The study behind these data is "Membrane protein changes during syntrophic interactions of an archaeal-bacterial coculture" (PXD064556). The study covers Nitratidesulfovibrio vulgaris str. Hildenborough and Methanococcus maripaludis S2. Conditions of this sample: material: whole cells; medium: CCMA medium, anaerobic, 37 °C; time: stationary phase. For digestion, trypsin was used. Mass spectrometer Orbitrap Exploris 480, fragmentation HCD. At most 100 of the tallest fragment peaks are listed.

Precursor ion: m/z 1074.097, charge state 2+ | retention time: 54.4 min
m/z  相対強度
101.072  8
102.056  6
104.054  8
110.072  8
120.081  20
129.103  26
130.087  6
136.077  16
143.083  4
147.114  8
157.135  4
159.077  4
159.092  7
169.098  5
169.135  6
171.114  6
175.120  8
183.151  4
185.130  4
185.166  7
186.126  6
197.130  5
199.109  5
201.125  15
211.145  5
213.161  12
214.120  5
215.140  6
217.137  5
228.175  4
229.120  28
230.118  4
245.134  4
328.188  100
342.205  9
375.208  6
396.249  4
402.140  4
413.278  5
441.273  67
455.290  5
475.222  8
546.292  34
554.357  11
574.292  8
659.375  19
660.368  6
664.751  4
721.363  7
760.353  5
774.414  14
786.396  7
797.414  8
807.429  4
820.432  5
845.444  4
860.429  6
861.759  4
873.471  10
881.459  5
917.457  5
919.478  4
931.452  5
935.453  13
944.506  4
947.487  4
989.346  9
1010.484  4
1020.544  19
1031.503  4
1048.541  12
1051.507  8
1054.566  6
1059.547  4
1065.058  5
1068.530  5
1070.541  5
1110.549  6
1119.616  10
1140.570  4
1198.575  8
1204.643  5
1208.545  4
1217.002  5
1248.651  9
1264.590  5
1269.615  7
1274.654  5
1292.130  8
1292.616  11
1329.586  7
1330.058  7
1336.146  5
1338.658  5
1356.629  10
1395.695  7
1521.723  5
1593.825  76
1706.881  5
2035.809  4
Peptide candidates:
#1 DIVLLPTFEVFVDLPSSQK 99%
Elemental formula: C101H159N21O30
Theoretical neutral mass: 2146.1562 Da
Bond coverage: 12 of 18
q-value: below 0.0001
Source protein: GTP cyclohydrolase MptA (mptA, Q6M183)
Residues: 38-56
Organism: Methanococcus maripaludis
Measured neutral mass: 2146.179 Da
Order taken from the database: D1-I2, P6-F8, P15-Q18
Ion assignments:
147.114  y1 +K
546.292  y5
659.375  y6 +L
774.414  y7 +D
873.471  y8 +V
1020.544  y9 +F
1119.616  y10 +V
1248.651  y11 +E
1593.825  y14 +PTF
797.414  y14 2+
229.120  b2 +DI
328.188  b3 +V
441.273  b4 +L
554.357  b5 +L
129.103  y1-H2O
130.087  y1-NH3
845.444  y15-NH3 2+
201.125  a2
413.278  a4
171.114  PT-CO internal
183.151  LP-CO internal
185.166  IV-CO internal
199.109  PT internal
211.145  LP internal
213.161  IV internal
475.222  PTFE internal
574.292  PTFEV internal
721.363  PTFEVF internal
101.072  imm(Q)
102.056  imm(E)
120.081  imm(F)